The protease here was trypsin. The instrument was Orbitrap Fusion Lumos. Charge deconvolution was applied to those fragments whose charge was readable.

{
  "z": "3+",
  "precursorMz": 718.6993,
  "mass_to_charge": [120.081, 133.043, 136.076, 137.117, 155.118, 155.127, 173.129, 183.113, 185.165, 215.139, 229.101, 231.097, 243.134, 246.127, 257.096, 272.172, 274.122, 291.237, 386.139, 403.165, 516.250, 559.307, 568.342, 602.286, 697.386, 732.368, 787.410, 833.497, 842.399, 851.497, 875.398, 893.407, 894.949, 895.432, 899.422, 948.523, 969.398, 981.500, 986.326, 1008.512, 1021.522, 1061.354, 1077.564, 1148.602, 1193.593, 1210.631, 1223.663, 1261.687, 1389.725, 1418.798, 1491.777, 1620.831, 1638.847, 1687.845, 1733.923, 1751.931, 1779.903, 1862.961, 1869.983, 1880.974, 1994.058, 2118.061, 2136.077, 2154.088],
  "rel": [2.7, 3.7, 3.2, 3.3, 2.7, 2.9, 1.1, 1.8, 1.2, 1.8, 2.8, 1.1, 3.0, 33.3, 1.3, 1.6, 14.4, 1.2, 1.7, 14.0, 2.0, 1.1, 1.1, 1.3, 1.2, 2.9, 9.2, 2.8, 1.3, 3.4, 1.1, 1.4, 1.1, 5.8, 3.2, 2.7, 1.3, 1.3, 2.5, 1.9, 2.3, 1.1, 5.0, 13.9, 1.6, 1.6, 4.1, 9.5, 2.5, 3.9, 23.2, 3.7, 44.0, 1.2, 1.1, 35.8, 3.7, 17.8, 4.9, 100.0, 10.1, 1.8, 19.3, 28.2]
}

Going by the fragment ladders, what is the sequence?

In neutral form, the 3+ precursor at m/z 718.6993 has a mass of 2153.076 Da.

y series from the C-terminal end, starting value H2O + H+ (19.018):
y1 155.127: +136.109 = K(+8.01)
y2 291.237: +136.110 = K(+8.01)
y4 568.342: +277.105 = tentatively N + Y, order unknown
y5 697.386: +129.044 = E
y6 833.497: +136.111 = K(+8.01)
y7 948.523: +115.026 = D
y8 1077.564: +129.041 = E
y9 1148.602: +71.038 = A
y10 1261.687: +113.085 = L/I
y12 1491.777: +230.090 = tentatively E + T, or M + V, order unknown
y13 1638.847: +147.070 = F
y14 1751.931: +113.084 = L/I
y15 1880.974: +129.043 = E
y16 1994.058: +113.084 = L/I
Step from the final y ion to the whole peptide (MH+): 160.03 = C(+57.02)

b series, read from the N-terminus, starting from a proton (1.007):
b2 274.122: +273.115 = tentatively C(+57.02) + L/I, or S + W, order unknown
b3 403.165: +129.043 = E
b4 516.250: +113.085 = L/I
b(n) 893.407: +377.157 = a gap, left open

Putting the steps together: C(+57.02)LELF[230.090]LAEDK(+8.01)E[277.105]K(+8.01)K(+8.01). This is not a full sequence. L is written for L/I.

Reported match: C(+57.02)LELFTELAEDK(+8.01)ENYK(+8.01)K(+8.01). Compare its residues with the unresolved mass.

TE weighs 230.090, for the gap of 230.090.
NY weighs 277.106, for the gap of 277.105.
The whole peptide comes to 2153.078 Da, against 2153.076 measured.

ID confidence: 99%
Peak labels: y1 (155.127); y2 (291.237); y4 (568.342); y5 (697.386); y6 (833.497); y7 (948.523); y8 (1077.564); y9 (1148.602); y10 (1261.687); y12 (1491.777); y13 (1638.847); y14 (1751.931); y15 (1880.974); y16 (1994.058); b2 (274.122); b3 (403.165); b4 (516.250); b7 (893.407); y1-H2O (137.117); y13-H2O (1620.831); y14-H2O (1733.923); y15-H2O (1862.961); b7-H2O (875.398); a1 (133.043); a2 (246.127); precursor (2154.088); LE-CO internal (215.139); TE internal (231.097); LE internal (243.134); F immonium (120.081); Y immonium (136.076)